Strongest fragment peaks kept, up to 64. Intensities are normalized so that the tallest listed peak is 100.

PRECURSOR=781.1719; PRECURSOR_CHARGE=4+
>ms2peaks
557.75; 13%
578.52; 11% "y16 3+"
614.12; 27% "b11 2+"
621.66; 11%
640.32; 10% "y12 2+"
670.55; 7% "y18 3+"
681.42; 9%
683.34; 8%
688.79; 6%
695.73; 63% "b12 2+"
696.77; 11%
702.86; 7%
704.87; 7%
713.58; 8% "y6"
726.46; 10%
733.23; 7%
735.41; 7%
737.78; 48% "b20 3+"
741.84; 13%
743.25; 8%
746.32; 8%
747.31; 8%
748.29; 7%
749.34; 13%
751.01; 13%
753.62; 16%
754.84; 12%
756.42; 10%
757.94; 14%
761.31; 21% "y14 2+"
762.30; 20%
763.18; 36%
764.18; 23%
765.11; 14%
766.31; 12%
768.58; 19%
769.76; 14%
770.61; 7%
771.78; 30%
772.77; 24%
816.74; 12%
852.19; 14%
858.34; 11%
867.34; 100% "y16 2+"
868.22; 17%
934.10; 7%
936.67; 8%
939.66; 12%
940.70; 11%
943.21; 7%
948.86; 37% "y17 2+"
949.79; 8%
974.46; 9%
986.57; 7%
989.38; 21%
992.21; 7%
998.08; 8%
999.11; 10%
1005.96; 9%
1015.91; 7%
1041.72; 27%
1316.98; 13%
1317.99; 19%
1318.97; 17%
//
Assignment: KPSRPSSPYILYPDLKPPSSPTPSRPEK
Probability correct: 0.95
Runners-up: none in contention
Monoisotopic mass: 3120.6608 Da
Matched intensity: 33%
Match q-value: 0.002
Stretches of unproven order: K1-I10, P13-D14, L15-K16, P17-S20, P21-T22, P23-K28

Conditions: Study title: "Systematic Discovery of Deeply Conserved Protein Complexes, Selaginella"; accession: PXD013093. Taxon: Selaginella moellendorffii. Experimental condition: run type: fraction series; material: green tissue; extract: native protein extract, size exclusion chromatography; fraction: SEC fraction 12. Proteins were proteolysed with trypsin. Instrument | Orbitrap Fusion Lumos. Expect fragment mass errors of up to 0.5 m/z.